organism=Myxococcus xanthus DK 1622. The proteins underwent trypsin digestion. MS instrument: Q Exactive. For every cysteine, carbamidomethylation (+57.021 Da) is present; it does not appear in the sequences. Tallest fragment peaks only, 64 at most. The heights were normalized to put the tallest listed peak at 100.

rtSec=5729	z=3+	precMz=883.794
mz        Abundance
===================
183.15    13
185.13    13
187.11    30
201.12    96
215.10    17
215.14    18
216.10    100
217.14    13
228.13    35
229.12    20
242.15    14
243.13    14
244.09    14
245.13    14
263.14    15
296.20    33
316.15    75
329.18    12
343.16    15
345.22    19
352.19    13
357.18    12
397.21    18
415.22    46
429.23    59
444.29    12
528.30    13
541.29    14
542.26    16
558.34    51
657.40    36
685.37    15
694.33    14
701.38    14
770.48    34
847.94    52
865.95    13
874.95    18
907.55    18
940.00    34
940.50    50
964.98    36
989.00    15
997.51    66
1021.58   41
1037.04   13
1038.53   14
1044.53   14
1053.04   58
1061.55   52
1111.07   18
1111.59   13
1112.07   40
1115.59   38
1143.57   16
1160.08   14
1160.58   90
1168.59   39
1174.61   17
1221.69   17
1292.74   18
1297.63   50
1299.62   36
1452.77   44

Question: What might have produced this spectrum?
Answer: {"ISIDVQDLANQCASLNHLVNVAVR": "very high"}

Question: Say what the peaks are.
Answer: 185.13 is int. LA | 187.11 is int. DV-CO | 201.12 is b2 | 215.10 is int. DV | 216.10 is int. QD-CO | 228.13 is int. VQ | 229.12 is int. ID | 244.09 is int. QD | 296.20 is b3-H2O | 316.15 is int. SID | 343.16 is int. DVQ | 345.22 is y3 | 415.22 is int. SIDV | 429.23 is b4 | 444.29 is y4 | 528.30 is b5 | 558.34 is y5 | 657.40 is y6 | 770.48 is y7 | 847.94 is y15++ | 874.95 is y16-NH3++ | 907.55 is y8 | 940.00 is y17++ | 940.50 is y17++ 13C | 989.00 is y18-NH3++ | 997.51 is y18++ | 1021.58 is y9 | 1053.04 is y19-NH3++ | 1061.55 is y19++ | 1111.07 is y20++ | 1160.08 is y21-NH3++ | 1168.59 is y21++ | 1221.69 is y11 | 1292.74 is y12 | 1452.77 is y13

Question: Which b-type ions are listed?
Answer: b2, b4 and b5.